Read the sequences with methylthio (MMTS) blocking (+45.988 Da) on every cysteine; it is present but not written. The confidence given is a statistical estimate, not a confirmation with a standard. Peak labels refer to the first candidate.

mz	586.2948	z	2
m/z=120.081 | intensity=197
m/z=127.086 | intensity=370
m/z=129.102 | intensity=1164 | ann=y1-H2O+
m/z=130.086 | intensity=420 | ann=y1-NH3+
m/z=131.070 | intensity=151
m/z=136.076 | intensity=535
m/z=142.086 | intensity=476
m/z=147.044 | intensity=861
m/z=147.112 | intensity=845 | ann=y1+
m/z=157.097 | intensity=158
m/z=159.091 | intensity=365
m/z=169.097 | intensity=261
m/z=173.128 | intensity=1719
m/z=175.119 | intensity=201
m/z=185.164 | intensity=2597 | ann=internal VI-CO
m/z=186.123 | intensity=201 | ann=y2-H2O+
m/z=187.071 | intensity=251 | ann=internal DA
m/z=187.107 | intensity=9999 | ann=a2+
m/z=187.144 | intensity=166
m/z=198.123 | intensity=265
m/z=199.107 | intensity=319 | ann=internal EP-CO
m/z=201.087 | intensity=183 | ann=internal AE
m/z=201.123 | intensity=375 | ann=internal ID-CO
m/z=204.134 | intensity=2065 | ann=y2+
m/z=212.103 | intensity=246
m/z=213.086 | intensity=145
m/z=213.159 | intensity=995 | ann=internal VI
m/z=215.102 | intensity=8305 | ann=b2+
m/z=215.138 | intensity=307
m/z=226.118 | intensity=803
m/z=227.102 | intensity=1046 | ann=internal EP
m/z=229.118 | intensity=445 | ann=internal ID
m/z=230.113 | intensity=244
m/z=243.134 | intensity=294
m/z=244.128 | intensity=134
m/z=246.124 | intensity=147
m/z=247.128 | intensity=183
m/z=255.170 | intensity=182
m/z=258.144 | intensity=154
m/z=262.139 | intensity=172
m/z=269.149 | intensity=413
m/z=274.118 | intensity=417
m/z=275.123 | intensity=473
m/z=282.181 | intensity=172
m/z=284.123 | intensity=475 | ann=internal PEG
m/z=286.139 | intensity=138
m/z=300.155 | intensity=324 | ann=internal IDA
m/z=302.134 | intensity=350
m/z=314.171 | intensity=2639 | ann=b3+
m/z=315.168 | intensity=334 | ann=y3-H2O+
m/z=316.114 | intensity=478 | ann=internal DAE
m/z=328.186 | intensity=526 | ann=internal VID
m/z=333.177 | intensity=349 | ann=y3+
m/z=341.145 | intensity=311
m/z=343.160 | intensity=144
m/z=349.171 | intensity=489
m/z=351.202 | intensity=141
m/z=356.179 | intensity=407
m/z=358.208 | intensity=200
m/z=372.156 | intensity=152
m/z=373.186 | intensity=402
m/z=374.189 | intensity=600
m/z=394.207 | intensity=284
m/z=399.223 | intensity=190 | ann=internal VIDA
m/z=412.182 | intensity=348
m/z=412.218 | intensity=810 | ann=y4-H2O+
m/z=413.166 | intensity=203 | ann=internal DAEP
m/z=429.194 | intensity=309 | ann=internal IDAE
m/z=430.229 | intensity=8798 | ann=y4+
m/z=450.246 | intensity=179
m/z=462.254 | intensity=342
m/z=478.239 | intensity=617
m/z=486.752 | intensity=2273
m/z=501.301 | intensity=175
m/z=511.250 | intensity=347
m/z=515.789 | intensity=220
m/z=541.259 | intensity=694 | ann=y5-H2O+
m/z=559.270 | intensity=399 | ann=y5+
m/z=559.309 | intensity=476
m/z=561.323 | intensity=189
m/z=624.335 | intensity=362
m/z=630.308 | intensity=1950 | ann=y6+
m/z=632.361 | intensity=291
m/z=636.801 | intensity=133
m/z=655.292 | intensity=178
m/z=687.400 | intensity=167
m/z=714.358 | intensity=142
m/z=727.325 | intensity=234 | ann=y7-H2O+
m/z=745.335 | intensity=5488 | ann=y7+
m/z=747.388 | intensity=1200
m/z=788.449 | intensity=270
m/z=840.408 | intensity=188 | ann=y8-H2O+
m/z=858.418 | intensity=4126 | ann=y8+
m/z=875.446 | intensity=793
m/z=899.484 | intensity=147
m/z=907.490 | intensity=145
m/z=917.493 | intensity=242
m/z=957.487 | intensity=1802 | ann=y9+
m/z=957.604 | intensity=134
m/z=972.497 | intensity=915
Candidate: DVVIDAEPEGK
Certainty: very strong
Close rivals: none close
PTMs: none
Theoretical neutral mass: 1170.5768 Da
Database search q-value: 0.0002
From protein: Ig-like domain-containing protein (MARPO_0023s0068, A0A2R6XCJ3)
Position in protein: 1349-1359
Taxon: Marchantia polymorpha
Peptide ends: one end was not made by the enzyme
Stretches of unproven order: D1-V2

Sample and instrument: The sample was sourced from Marchantia polymorpha. Digestion protease: trypsin. Tandem mass spectra were obtained on Orbitrap Exploris 480 by means of HCD fragmentation.